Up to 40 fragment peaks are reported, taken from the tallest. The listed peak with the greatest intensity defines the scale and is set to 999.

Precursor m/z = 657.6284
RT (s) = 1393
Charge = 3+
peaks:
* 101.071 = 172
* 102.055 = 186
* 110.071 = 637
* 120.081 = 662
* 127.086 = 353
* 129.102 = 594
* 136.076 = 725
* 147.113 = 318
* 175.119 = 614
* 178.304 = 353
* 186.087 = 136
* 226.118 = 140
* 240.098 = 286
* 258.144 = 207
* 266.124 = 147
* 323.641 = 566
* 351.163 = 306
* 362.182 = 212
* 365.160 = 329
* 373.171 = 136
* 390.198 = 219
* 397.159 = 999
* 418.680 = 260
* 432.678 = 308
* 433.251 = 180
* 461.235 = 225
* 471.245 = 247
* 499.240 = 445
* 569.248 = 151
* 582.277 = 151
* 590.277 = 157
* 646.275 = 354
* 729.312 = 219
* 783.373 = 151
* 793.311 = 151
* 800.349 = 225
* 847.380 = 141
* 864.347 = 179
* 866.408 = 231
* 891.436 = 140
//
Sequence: (-17.03)-QIHHM(+15.99)M(+15.99)AFIEQEANEK (confidence 99%)
Modifications: cyclisation to pyroglutamate on the N-terminus, oxidation on M5 and oxidation on M6
Chemical formula: C84H127N23O28S2
Intensity explained: 64%
Bonds covered: 10 of 15
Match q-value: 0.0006
Protein's organism: Scylla paramamosain
Measured neutral mass: 1969.863 Da
Stretches of unproven order: Q1-H3, F8-I9, E10-Q11, N14-E15
Explained peaks: 101.071 Imm-Q, 102.055 Imm-E, 110.071 Imm-H, 120.081 Imm-F, 129.102 y1-18, 147.113 y1, 186.087 internal AN, 258.144 y2-18, 323.641 b5^2, 362.182 b3, 373.171 y3-17, 390.198 y3, 397.159 b6^2, 432.678 b7^2, 461.235 y4, 471.245 a4, 499.240 b4, 582.277 b5-64, 590.277 y5, 646.275 b5, 729.312 b6-64, 793.311 b6, 800.349 b7-64, 847.380 y7, 864.347 b7

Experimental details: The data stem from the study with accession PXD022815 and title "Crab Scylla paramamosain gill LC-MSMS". The sample was sourced from Scylla paramamosain. Digested with trypsin. Measured on Orbitrap Fusion Lumos (HCD).